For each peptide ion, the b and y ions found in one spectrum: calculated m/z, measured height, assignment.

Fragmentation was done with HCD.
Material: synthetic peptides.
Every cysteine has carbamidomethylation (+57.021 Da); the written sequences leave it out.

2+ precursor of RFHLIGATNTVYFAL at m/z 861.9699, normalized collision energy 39
132.102 44 y1
203.139 26 y2
304.177 12 b2
398.235 59 b7(2+)
441.236 52 b3
448.759 55 b8(2+)
505.780 94 b9(2+)
554.320 76 b4
556.304 70 b10(2+)
605.838 6 b11(2+)
667.404 100 b5
724.425 44 b6
795.462 70 b7
896.510 38 b8
1010.553 44 b9
1111.601 41 b10
1210.669 31 b11
1373.732 10 b12

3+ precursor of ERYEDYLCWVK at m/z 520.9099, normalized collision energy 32
147.113 36 y1
246.181 12 y2
286.151 6 b2
296.649 5 y4(2+)
353.191 6 y5(2+)
432.261 17 y3
449.214 2 b3
578.257 10 b4
592.291 86 y4
693.284 100 b5
705.375 38 y5
716.340 2 y10(2+)
856.347 56 b6
868.439 5 y6
969.431 7 b7
983.466 2 y7
1129.462 3 b8

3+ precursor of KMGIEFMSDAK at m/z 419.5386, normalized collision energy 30
147.113 29 y1
218.150 61 y2
260.143 1 b2
317.164 4 b3
333.177 8 y3
420.209 100 y4
430.248 19 b4
551.249 28 y5
559.291 15 b5
698.318 14 y6
706.359 9 b6

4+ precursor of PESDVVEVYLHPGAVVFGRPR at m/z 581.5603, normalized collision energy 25
227.103 44 b2
314.135 6 b3
316.685 1 y5(2+)
352.542 2 y10(3+)
398.228 10 y11(3+)
429.162 10 b4
435.923 5 y12(3+)
479.783 4 y9(2+)
485.294 1 y4
490.277 14 y13(3+)
523.300 19 y14(3+)
528.230 13 b5
528.309 100 y10(2+)
566.314 16 y15(3+)
596.839 57 y11(2+)
599.337 28 y16(3+)
627.298 8 b6
632.360 14 y17(3+)
632.363 14 y5
634.812 24 b11(2+)
653.381 29 y12(2+)
670.702 7 y18(3+)
699.713 50 y19(3+)
734.912 38 y13(2+)
742.727 10 y20(3+)
747.367 1 b14(2+)
756.341 13 b7
784.446 22 y14(2+)
796.901 3 b15(2+)
848.968 25 y15(2+)
855.409 9 b8
898.502 13 y16(2+)
948.036 2 y17(2+)
1018.473 5 b9
1131.557 3 b10

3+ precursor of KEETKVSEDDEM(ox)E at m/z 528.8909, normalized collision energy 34
148.060 92 y1
258.145 4 b2
295.096 19 y2
308.669 4 b5(2+)
358.203 11 b6(2+)
387.187 11 b3
401.719 5 b7(2+)
466.240 9 b8(2+)
488.235 14 b4
523.754 25 b9(2+)
581.267 100 b10(2+)
616.330 21 b5
645.788 66 b11(2+)
715.398 11 b6
802.430 3 b7
931.473 3 b8
1046.500 4 b9
1161.527 2 b10
1290.570 2 b11

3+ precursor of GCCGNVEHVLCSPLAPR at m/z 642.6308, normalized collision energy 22
175.119 1 y1
218.059 37 b2
272.172 4 y2
277.176 11 y5(2+)
320.692 4 y6(2+)
343.209 2 y3
378.090 9 b3
400.708 4 y7(2+)
435.112 2 b4
456.293 2 y4
457.250 2 y8(2+)
457.666 2 b8(2+)
506.784 1 y9(2+)
507.200 6 b9(2+)
549.154 2 b5
553.346 24 y5
563.742 8 b10(2+)
575.313 5 y10(2+)
639.835 11 y11(2+)
640.378 18 y6
643.757 6 b11(2+)
648.223 3 b6
687.273 6 b12(2+)
689.369 9 y12(2+)
746.390 7 y13(2+)
774.901 46 y14(2+)
777.265 1 b7
792.342 1 b14(2+)
800.408 20 y7
827.860 2 b15(2+)
854.917 100 y15(2+)
913.492 7 y8
914.324 1 b8
934.932 1 y16(2+)
1012.561 2 y9
1013.393 1 b9
1126.477 2 b10
1149.620 1 y10
1278.662 1 y11
1286.507 1 b11
1373.540 1 b12

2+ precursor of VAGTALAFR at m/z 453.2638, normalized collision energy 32
171.113 38 b2
175.119 11 y1
228.134 8 b3
253.658 1 y4(2+)
289.176 1 y5(2+)
322.187 5 y2
329.182 2 b4
393.224 17 y3
400.219 1 b5
506.309 24 y4
577.346 29 y5
735.415 100 y7
806.452 52 y8